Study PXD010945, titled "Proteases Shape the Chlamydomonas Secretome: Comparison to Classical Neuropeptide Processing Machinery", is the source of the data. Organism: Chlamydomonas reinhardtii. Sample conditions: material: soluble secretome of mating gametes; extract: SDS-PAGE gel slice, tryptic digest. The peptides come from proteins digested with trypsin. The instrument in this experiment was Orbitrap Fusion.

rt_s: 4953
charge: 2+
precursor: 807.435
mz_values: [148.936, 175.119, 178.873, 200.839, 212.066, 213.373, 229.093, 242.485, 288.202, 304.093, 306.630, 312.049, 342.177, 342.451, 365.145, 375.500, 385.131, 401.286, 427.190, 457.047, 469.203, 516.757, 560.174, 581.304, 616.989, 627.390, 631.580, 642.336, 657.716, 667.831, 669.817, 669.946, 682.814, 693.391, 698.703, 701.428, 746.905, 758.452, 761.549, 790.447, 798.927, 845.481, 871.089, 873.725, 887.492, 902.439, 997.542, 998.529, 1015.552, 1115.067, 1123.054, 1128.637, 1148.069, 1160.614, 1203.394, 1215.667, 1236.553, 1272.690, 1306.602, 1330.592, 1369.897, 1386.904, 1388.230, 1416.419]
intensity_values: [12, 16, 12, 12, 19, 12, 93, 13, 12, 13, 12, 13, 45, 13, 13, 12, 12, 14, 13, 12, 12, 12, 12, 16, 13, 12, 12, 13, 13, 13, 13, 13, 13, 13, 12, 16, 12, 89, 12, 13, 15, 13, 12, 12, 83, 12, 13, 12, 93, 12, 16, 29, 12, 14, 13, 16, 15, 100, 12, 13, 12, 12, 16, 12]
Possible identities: {"NNLGSLQEGGTAALLR": "very strong, 99%"}
Modified residues: none; Formula: C67H116N22O24; Matched intensity: 56%; Bonds covered: 11 of 15; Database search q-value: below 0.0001; Observed mass: 1612.855 Da
Peak identities:
ion	m/z
y1	175.119
b2-NH3	212.066
b2	229.093
y2	288.202
b3	342.177
y3	401.286
b5-NH3	469.203
b6-H2O	581.304
y14²⁺	693.391
y7	701.428
y8	758.452
prec-NH3²⁺	798.927
y9	887.492
y10-H2O	997.542
y10-NH3	998.529
y10	1015.552
y11	1128.637
y12	1215.667
y13	1272.690